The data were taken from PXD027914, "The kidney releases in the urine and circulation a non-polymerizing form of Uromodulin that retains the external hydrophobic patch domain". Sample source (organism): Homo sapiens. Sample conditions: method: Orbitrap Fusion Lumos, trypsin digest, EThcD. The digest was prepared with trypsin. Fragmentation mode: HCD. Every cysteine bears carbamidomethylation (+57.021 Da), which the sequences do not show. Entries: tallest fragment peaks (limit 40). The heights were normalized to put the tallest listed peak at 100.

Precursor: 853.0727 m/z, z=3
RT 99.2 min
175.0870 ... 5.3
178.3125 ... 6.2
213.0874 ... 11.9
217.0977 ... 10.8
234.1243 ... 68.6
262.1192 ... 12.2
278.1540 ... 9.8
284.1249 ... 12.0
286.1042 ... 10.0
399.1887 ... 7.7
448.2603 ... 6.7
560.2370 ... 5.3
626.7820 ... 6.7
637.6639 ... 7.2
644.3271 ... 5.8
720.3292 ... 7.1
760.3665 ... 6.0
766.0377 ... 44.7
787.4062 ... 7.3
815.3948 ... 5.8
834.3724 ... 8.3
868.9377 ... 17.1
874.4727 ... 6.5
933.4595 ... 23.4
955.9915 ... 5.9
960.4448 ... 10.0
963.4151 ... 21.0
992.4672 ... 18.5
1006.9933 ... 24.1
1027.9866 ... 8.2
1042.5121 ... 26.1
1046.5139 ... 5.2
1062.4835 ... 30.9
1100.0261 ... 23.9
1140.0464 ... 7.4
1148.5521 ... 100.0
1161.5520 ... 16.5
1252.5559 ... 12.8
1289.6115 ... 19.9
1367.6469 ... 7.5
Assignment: NFPDAFEYN(+0.98)NVSRQPETVAVMK [40%]; alternatively NFPDAFEYNN(+0.98)VSRQPETVAVMK [40%]; alternatively NFPDAFEYNNVSRQ(+0.98)PETVAVMK [10%]
The peaks do not settle the modification site.
Species: Homo sapiens
Neutral mass: 2556.196 Da
Interpreted peaks for the first candidate: 278.1540 y2, 448.2603 y4, 874.4727 y8, 787.4062 y14^2, 868.9377 y15^2, 933.4595 y16^2, 1006.9933 y17^2, 1042.5121 y18^2, 1100.0261 y19^2, 1148.5521 y20^2, 766.0377 y20^3, 262.1192 b2, 1140.0464 y20-NH3^2, 234.1243 a2, 213.0874 int(PD), 284.1249 int(PDA), 560.2370 int(PDAFE)